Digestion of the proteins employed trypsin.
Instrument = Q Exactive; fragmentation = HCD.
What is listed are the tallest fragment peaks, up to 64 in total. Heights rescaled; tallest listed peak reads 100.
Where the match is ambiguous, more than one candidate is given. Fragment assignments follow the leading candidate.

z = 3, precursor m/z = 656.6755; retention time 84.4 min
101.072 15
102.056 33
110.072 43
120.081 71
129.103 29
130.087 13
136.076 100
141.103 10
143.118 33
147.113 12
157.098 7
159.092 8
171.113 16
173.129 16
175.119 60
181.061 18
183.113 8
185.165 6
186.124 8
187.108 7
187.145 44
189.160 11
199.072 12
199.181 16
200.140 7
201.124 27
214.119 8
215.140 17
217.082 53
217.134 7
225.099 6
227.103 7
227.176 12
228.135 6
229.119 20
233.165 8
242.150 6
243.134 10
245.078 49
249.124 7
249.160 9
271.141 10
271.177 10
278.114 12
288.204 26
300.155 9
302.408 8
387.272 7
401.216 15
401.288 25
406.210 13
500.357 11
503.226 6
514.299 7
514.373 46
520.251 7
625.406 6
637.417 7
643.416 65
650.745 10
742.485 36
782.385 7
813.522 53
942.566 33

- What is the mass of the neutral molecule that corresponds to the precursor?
  Neutral mass = 3 × (m/z − 1.00728) = 1967.005 Da.

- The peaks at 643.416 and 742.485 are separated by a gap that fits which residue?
  Observed difference: 99.069. Matching residue: valine (V). Residue mass: 99.068.

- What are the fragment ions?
  175.12 [y(1)], 288.20 [y(2)], 401.29 [y(3)], 514.37 [y(4)], 643.42 [y(5)], 742.49 [y(6)], 813.52 [y(7)], 942.57 [y(8)], 245.08 [b(2)], 271.18 [y(2)-17], 625.41 [y(5)-18], 217.08 [a(2)], 143.12 [int(AV-28)], 171.11 [int(AV)], 186.12 [int(NV-28)], 199.18 [int(LL-28)], 201.12 [int(VE-28)], 214.12 [int(NV)], 215.14 [int(EL-28)], 227.18 [int(LL)], 229.12 [int(VE)], 243.13 [int(EL)], 278.11 [int(YN)], 300.16 [int(VEA)], 406.21 [int(YK(+114.04))], 520.25 [int(K(+114.04)YN)], 102.06 [E immonium], 136.08 [Y immonium]

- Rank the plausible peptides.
  DEYK(+114.04)YNVEAVELLIR (high)

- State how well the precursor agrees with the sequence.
  The calculated m/z equals 656.6739; accordingly, the error equals +2.4 ppm.